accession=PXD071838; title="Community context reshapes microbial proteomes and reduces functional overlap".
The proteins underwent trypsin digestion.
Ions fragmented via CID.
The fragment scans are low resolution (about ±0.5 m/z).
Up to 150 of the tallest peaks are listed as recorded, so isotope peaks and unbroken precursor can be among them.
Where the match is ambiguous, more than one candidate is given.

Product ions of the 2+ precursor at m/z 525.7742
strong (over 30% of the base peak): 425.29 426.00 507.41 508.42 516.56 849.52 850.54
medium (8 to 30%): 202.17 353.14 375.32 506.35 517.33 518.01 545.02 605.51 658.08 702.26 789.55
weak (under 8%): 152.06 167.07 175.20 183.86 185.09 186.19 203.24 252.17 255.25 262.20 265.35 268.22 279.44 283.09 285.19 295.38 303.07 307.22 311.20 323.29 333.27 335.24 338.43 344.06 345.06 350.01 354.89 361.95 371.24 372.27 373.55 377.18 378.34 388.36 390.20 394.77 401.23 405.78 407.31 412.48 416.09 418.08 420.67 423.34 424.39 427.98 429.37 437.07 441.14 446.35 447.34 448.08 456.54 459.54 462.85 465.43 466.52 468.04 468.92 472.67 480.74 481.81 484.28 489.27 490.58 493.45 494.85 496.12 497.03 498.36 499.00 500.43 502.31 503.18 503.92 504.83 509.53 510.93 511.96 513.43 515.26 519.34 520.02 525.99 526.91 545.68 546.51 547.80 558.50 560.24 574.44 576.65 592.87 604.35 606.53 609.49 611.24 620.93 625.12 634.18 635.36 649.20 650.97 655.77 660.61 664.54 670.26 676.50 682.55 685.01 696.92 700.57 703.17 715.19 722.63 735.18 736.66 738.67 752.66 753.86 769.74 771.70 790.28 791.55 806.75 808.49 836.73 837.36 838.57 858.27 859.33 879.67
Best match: SNPFVMISR
Reliability: very high
Elemental formula: C46H75N13O13S; Precursor mass error: +1.0 ppm; Matched intensity: 40%; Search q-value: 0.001; Species: Butyrivibrio fibrisolvens; Order not shown by the fragments: S1-N2, P3-F4
What each peak is: y1+ +R = 175.20, y2+ +S = 262.20, y3+ +I = 375.32, y4+ +M = 506.35, y5+ +V = 605.51, y7+ +PF = 849.52, y7++ = 425.29, b2+ +SN = 202.17, b4+ +PF = 446.35, b7+ +VMI = 789.55, precursor-H2O++ = 516.56, b4+ iso1 = 447.34, y5+ iso1 = 606.53, y7+ iso1 = 850.54